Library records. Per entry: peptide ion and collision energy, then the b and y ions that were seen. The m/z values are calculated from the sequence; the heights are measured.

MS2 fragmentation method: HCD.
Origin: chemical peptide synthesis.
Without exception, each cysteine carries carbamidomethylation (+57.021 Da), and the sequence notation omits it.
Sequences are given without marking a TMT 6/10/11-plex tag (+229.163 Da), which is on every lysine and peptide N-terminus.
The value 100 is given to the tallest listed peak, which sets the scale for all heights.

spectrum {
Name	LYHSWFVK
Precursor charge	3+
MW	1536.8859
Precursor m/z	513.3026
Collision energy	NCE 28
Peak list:
'311.710' '3' y3++, '322.192' '39' b3++, '343.254' '5' b1+, '365.708' '65' b4++, '376.276' '59' y1+, '404.750' '3' y4++
'448.266' '3' y5++, '458.748' '45' b5++, '475.344' '87' y2+, '506.318' '28' b2+, '532.282' '29' b6++, '581.816' '7' b7++
'622.413' '100' y3+, '643.377' '31' b3+, '730.409' '28' b4+, '808.492' '24' y4+, '895.524' '8' y5+, '916.488' '3' b5+
}

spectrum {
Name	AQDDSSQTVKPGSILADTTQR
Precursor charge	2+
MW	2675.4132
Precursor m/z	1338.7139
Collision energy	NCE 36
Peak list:
'175.119' '18' y1+, '301.207' '15' b1+, '429.266' '8' b2+, '505.273' '82' y4+, '544.293' '26' b3+, '620.300' '8' y5+
'659.320' '52' b4+, '691.337' '7' y6+, '759.912' '5' b10++, '804.421' '9' y7+, '807.972' '5' y13++, '833.384' '4' b6+
'917.505' '5' y8+, '961.442' '18' b7+, '1004.537' '6' y9+, '1009.558' '27' y17++, '1061.559' '7' y10+, '1062.490' '15' b8+
'1067.071' '20' y18++, '1086.581' '8' b17++, '1124.585' '5' y19++, '1158.611' '100' y11+, '1161.558' '19' b9+, '1515.869' '13' y12+
'1518.816' '29' b10+
}

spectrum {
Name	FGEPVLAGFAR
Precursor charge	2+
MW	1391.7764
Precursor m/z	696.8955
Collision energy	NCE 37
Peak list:
'175.119' '45' y1+, '246.156' '5' y2+, '377.239' '27' b1+, '393.224' '3' y3+, '434.260' '19' b2+, '450.246' '8' y4+
'521.283' '11' y5+, '563.303' '83' b3+, '634.367' '11' y6+, '660.355' '12' b4+, '733.436' '3' y7+, '759.424' '58' b5+
'830.488' '100' y8+, '872.508' '27' b6+, '943.545' '17' b7+, '959.531' '8' y9+, '1000.567' '33' b8+, '1016.552' '52' y10+
'1147.635' '10' b9+
}

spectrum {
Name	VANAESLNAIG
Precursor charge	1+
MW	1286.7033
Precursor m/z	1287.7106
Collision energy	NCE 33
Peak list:
'329.239' '46' b1+, '400.276' '38' b2+, '514.319' '48' b3+, '585.356' '44' b4+, '714.398' '100' b5+, '801.430' '98' b6+
'914.514' '64' b7+, '1028.557' '92' b8+, '1099.594' '86' b9+, '1212.679' '35' b10+
}

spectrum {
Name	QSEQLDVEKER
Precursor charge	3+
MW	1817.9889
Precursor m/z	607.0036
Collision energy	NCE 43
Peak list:
'175.119' '56' y1+, '304.162' '6' y2+, '331.213' '18' y3++, '358.229' '34' b1+, '395.735' '4' y4++, '445.261' '100' b2+
'502.782' '3' y6++, '559.324' '2' y7++, '574.303' '32' b3+, '623.354' '4' y8++, '661.419' '4' y3+, '687.875' '2' y9++
'702.362' '23' b4+, '731.391' '12' y10++, '758.425' '1' b9++, '790.462' '3' y4+, '815.446' '5' b5+, '822.946' '7' b10++
'889.530' '7' y5+, '930.473' '21' b6+, '1004.557' '6' y6+, '1029.541' '2' b7+, '1117.641' '3' y7+, '1158.584' '2' b8+
'1245.700' '1' y8+, '1461.775' '1' y10+
}

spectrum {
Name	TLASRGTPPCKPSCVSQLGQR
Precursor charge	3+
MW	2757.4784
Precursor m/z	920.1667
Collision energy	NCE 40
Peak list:
'175.119' '84' y1+, '303.178' '7' y2+, '331.218' '43' b1+, '360.199' '17' y3+, '444.302' '32' b2+, '458.774' '9' b7++
'473.283' '15' y4+, '515.339' '29' b3+, '601.342' '8' y5+, '602.371' '15' b4+, '635.842' '7' b10++, '688.374' '21' y6+
'758.472' '12' b5+, '787.442' '8' y7+, '814.471' '32' b11++, '815.494' '8' b6+, '906.514' '12' b13++, '916.541' '20' b7+
'921.979' '52' y14++, '947.473' '16' y8+, '1001.014' '10' y16++, '1034.505' '20' y9+, '1079.579' '9' b16++, '1131.557' '100' y10+
'1143.609' '9' b17++, '1228.661' '9' b19++, '1270.677' '20' b10+, '1292.691' '34' b20++, '1842.952' '8' y14+
}

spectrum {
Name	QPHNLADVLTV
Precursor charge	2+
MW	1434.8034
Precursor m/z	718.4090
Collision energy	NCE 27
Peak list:
'219.134' '7' y2+, '332.218' '2' y3+, '358.229' '3' b1+, '410.237' '7' b5++, '445.756' '9' b6++, '503.269' '87' b7++
'552.804' '100' b8++, '592.340' '2' b3+, '609.346' '42' b9++, '659.869' '17' b10++, '706.383' '1' b4+, '819.467' '2' b5+
'890.505' '2' b6+, '1005.531' '3' b7+, '1104.600' '3' b8+, '1217.684' '2' b9+
}

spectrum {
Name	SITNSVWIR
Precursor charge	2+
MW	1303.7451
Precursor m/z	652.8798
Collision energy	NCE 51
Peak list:
'175.119' '100' y1+, '288.203' '13' y2+, '317.202' '96' b1+, '430.286' '61' b2+, '474.282' '8' y3+, '531.334' '54' b3+
'573.351' '6' y4+, '645.377' '78' b4+, '660.383' '5' y5+, '732.409' '42' b5+, '774.426' '2' y6+, '831.477' '3' b6+
'875.473' '1' y7+
}